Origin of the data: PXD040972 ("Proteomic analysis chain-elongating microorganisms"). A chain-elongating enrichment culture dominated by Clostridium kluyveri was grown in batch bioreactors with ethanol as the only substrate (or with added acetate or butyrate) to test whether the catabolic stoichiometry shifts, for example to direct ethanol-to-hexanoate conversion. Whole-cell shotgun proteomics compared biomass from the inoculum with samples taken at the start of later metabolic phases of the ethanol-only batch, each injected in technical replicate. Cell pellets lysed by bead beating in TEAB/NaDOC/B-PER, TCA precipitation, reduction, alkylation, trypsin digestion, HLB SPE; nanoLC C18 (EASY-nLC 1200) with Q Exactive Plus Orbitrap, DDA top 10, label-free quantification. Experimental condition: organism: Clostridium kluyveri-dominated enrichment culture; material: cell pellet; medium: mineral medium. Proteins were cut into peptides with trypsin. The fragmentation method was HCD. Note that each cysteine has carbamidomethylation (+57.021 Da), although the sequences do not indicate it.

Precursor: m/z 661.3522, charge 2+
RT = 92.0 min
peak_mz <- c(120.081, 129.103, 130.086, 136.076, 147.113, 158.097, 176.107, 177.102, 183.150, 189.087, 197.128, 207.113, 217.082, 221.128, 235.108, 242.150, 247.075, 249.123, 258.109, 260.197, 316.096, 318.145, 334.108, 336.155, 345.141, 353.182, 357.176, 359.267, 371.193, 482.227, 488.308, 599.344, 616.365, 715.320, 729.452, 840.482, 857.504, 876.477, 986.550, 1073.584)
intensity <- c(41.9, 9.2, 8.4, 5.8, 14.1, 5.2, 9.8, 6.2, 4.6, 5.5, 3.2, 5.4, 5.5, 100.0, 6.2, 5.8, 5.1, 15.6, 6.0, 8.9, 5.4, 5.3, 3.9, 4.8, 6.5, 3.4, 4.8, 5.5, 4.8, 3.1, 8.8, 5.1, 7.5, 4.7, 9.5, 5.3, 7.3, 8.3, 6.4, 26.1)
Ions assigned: 120.08 imm(F), 129.10 y1-H2O, 130.09 y1-NH3, 147.11 y1, 189.09 int. SE-CO, 207.11 int. FS-CO, 217.08 int. SE, 221.13 a2, 235.11 int. FS, 242.15 int. QL, 249.12 b2, 258.11 int. EQ, 260.20 y2, 318.15 b3-H2O, 336.16 b3, 345.14 int. SEQ, 353.18 int. EQL-H2O, 357.18 int. QEV, 359.27 y3, 371.19 int. EQL, 488.31 y4, 599.34 y5-NH3, 616.37 y5, 729.45 y6, 840.48 y7-NH3, 857.50 y7, 986.55 y8, 1073.58 y9
Assignment: TFSEQLQEVLK, probability 99%
Theoretical neutral mass: 1320.6925 Da
Precursor error: -2.0 ppm
Share of listed intensity explained: 84%
Bonds covered: 9 of 10
Observed mass: 1320.690 Da